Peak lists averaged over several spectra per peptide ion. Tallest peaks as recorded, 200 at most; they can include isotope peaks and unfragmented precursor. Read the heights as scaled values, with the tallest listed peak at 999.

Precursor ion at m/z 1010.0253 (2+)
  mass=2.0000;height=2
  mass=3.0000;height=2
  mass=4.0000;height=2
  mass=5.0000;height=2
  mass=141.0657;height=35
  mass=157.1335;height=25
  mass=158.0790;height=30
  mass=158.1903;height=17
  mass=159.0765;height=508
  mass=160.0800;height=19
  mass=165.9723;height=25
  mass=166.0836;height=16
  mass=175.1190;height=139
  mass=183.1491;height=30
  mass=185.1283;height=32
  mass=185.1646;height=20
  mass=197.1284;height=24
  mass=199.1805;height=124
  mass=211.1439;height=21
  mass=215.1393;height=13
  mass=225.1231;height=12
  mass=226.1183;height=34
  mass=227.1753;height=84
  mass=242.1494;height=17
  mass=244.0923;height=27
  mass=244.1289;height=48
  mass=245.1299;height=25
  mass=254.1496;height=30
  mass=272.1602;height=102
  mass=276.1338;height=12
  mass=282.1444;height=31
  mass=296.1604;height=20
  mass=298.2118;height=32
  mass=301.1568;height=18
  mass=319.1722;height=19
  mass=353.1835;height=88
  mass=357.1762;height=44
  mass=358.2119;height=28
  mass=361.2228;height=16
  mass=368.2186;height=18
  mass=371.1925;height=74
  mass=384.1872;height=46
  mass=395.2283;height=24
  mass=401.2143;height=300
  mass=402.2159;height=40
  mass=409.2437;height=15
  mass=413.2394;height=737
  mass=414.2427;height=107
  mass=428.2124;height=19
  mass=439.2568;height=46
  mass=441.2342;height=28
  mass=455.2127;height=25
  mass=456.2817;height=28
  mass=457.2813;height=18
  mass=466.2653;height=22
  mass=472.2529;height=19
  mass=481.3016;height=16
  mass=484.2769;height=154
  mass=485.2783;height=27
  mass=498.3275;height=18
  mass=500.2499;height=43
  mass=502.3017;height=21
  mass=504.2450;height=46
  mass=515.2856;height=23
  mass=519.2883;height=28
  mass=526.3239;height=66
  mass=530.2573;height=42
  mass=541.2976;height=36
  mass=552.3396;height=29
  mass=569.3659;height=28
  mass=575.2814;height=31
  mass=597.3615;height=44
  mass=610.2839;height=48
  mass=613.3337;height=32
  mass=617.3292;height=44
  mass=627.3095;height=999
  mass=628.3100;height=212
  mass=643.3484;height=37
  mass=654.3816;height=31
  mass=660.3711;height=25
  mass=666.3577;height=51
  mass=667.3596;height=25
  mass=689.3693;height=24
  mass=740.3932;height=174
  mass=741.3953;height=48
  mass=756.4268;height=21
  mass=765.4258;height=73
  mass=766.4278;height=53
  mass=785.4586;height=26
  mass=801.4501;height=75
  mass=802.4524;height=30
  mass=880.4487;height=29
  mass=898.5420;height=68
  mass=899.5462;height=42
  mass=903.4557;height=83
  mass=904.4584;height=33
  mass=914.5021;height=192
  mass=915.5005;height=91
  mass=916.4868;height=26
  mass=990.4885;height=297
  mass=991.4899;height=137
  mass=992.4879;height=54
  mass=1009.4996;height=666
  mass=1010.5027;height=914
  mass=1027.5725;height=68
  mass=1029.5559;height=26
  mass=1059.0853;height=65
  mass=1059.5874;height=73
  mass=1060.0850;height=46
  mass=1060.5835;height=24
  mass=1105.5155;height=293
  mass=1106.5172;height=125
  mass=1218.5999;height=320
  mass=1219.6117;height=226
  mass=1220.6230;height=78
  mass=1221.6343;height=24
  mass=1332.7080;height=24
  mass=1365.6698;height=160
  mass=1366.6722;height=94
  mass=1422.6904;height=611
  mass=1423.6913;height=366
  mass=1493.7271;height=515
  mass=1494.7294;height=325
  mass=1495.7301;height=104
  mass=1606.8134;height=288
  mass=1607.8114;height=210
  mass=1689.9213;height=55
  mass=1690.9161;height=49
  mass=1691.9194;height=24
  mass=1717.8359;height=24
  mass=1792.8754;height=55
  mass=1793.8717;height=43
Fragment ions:
157.1335  LA-28 internal
175.1190  y1
183.1491  IP-28 internal
185.1283  LA internal
199.1805  a2
211.1439  IP internal
227.1753  b2
242.1494  LAG internal
276.1338  AGF internal
353.1835  E(+57.02)LA-18 internal
371.1925  E(+57.02)LA internal
384.1872  y3-17
395.2283  b3-18
401.2143  y3
402.2159  y3 M+1
413.2394  b3
414.2427  b3 M+1
428.2124  E(+57.02)LAG internal
484.2769  LE(+57.02)LA internal
485.2783  LE(+57.02)LA internal M+1
498.3275  a4
526.3239  b4
530.2573  y4
569.3659  a5
597.3615  b5
610.2839  y5-17
627.3095  y5
628.3100  y5 M+1
654.3816  b6
740.3932  y6
741.3953  y6 M+1
801.4501  b7
802.4524  b7 M+1
903.4557  y7
904.4584  y7 M+1
990.4885  y8
991.4899  y8 M+1
992.4879  y8 M+2
1029.5559  b9
1105.5155  y9
1106.5172  y9 M+1
1218.5999  y10
1219.6117  y10 M+1
1220.6230  y10 M+2
1221.6343  y10 M+3
1365.6698  y11
1366.6722  y11 M+1
1422.6904  y12
1423.6913  y12 M+1
1493.7271  y13
1494.7294  y13 M+1
1495.7301  y13 M+2
1606.8134  y14
1607.8114  y14 M+1
1792.8754  y15
1793.8717  y15 M+1
Rank 1: ILE(+57.02)LAGFLDSYIPEPER
Reliability: probable, 85%
Other possibilities: (+57.02)-ILELAGFLDSYIPEPER [unlikely, 15%]
Same sequence; the site is what is uncertain.
Bonds covered: 14 of 16; Stretches of unproven order: P15-E16

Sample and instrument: Sample from Escherichia coli. Fragmentation by HCD.